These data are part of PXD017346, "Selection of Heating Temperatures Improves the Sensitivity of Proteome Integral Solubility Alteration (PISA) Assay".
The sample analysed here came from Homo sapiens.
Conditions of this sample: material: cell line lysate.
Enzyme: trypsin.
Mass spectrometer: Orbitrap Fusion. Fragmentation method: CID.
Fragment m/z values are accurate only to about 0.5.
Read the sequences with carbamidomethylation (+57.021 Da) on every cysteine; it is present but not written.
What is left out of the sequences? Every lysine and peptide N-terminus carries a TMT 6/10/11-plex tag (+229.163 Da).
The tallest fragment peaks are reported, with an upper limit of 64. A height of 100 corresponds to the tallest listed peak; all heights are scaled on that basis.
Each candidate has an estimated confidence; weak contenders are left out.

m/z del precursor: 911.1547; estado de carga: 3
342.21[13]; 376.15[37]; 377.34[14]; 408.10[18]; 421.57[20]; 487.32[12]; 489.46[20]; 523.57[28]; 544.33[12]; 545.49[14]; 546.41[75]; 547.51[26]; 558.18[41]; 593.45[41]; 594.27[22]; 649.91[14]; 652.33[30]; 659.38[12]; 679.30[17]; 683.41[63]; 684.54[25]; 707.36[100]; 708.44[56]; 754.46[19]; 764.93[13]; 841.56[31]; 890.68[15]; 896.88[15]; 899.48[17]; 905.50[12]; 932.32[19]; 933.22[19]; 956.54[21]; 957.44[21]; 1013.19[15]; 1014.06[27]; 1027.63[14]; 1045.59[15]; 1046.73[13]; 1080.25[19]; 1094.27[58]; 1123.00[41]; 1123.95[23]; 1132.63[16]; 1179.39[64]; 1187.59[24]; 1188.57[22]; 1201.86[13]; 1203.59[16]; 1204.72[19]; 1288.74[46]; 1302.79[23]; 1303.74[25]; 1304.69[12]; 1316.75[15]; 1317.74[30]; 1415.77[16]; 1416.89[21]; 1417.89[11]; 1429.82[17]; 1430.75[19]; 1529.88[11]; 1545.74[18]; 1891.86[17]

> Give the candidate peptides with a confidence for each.
TGVGYPQLSAVIECADSAHGLK
Confidence: 0.99

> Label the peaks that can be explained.
376.15 = y1 | 489.46 = y2 | 546.41 = y3 | 683.41 = y4 | 342.21 = y4^2 | 754.46 = y5 | 841.56 = y6 | 956.54 = y7 | 1027.63 = y8 | 1187.59 = y9 | 1316.75 = y10 | 1429.82 = y11 | 764.93 = y12^2 | 1013.19 = y17^2 | 1123.00 = y19^2 | 487.32 = b3 | 544.33 = b4 | 707.36 = b5 | 1045.59 = b8 | 1132.63 = b9 | 1203.59 = b10 | 1302.79 = b11 | 652.33 = b11^2 | 1415.77 = b12 | 905.50 = precursor-H2O^3 | 547.51 = y3 13C | 684.54 = y4 13C | 1046.73 = b8 13C | 1188.57 = y9 13C | 1430.75 = y11 13C

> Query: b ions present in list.
b3, b4, b5, b8, b9, b10, b11 and b12.

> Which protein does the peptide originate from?
GMP reductase 1 (GMPR, P36959), residues 192 to 213.

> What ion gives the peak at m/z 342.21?
The peak at m/z 342.21 is y4^2: the last 4 residues (HGLK), charge 2+.

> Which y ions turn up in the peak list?
y1, y2, y3, y4, y5, y6, y7, y8, y9, y10, y11, y12, y17 and y19.